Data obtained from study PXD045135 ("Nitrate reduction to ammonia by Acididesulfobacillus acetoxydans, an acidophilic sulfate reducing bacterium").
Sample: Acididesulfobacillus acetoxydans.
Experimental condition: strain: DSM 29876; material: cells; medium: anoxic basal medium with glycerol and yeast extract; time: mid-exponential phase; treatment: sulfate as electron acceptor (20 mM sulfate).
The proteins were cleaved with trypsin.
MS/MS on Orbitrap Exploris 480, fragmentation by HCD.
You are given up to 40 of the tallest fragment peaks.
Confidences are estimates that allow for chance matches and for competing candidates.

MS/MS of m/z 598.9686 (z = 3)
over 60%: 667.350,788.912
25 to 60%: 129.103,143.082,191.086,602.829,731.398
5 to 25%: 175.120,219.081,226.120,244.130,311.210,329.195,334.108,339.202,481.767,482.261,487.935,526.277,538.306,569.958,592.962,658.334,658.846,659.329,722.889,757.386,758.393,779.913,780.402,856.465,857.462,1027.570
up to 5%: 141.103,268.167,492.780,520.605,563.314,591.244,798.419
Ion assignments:
y1: 175.12
a2: 191.09
b2: 219.08
int DK: 244.13
b3: 334.11
y7^2: 481.77
y11^3: 487.94
y12^3: 526.28
y8^2: 538.31
y13^3: 569.96
b5: 591.24
precursor-H2O^3: 592.96
y9^2: 602.83
y10^2: 667.35
y11-NH3^2: 722.89
y11^2: 731.40
y12-H2O^2: 779.91
y12-NH3^2: 780.40
y12^2: 788.91
y6-NH3: 798.42
Putative peptide: SMDKEELFQERLNR
Probability: 99%
Modified residues: none
Formula: C75H123N23O26S
Precursor mass error: +6.1 ppm
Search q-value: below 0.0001
Protein match: Uroporphyrinogen decarboxylase (DEACI_1430, A0A8S0XW31)
Protein positions: 2-15
Likely also present: APGIVVVDDPGR (2+), giving b3 226.12, y3 329.20, b4 339.20, y7 757.39